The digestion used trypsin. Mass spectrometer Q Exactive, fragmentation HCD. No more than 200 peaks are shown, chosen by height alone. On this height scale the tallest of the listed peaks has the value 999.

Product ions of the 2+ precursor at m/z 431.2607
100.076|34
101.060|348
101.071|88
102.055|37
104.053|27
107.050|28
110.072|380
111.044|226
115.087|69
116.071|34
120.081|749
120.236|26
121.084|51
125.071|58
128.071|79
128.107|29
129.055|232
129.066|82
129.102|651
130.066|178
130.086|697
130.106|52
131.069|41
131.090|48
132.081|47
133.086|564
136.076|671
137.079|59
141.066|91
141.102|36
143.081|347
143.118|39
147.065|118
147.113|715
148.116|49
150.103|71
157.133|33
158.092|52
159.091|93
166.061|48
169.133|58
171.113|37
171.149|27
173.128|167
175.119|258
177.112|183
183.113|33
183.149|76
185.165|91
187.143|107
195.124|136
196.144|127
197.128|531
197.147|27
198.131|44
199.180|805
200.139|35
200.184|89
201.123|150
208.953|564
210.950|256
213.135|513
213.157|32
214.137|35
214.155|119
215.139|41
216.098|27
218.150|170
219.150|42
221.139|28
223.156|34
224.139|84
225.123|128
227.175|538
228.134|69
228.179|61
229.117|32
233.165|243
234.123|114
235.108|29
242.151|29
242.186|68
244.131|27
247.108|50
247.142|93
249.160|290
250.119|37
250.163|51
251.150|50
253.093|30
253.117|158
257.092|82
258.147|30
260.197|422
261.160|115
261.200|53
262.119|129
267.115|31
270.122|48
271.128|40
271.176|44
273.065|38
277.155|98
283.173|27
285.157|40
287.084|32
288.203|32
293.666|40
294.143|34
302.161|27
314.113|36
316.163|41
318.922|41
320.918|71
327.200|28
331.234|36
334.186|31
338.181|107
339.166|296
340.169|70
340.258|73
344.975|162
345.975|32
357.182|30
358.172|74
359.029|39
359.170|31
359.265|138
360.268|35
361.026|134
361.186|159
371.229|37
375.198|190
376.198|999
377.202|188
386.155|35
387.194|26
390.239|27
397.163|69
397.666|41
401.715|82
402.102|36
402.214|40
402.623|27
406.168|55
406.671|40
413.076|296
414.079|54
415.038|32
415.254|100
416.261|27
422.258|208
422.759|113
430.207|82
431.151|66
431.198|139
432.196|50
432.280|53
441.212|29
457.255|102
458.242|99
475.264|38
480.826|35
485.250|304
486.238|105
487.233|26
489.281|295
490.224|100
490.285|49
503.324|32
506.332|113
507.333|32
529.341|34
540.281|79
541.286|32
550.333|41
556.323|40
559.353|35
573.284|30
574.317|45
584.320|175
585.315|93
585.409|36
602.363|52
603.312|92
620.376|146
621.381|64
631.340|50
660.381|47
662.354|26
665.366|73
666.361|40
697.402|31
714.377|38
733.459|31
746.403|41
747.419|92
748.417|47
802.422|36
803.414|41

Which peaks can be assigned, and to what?
101.071 (a1); 120.081 (immonium F); 121.084 (immonium F 13C); 129.102 (y1-H2O); 130.086 (y1-NH3); 130.106 (y1-H2O 13C); 131.090 (y1-NH3 13C); 147.113 (y1); 148.116 (y1 13C); 214.155 (a2); 224.139 (b2-H2O); 225.123 (b2-NH3); 242.151 (b2); 242.186 (y2-H2O); 260.197 (y2); 261.200 (y2 13C); 338.181 (b3-H2O); 339.166 (b3-NH3); 340.169 (b3-NH3 13C); 359.265 (y3); 360.268 (y3 13C); 361.186 (int NFV); 422.258 (precursor-H2O 2+); 422.759 (precursor-H2O 2+ 13C); 485.250 (b4-H2O); 486.238 (b4-NH3); 506.332 (y4); 507.333 (y4 13C); 584.320 (b5-H2O); 620.376 (y5); 621.381 (y5 13C); 697.402 (b6-H2O); 733.459 (y6)

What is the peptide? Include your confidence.
QLNFVLK
Confidence in the match: 0.90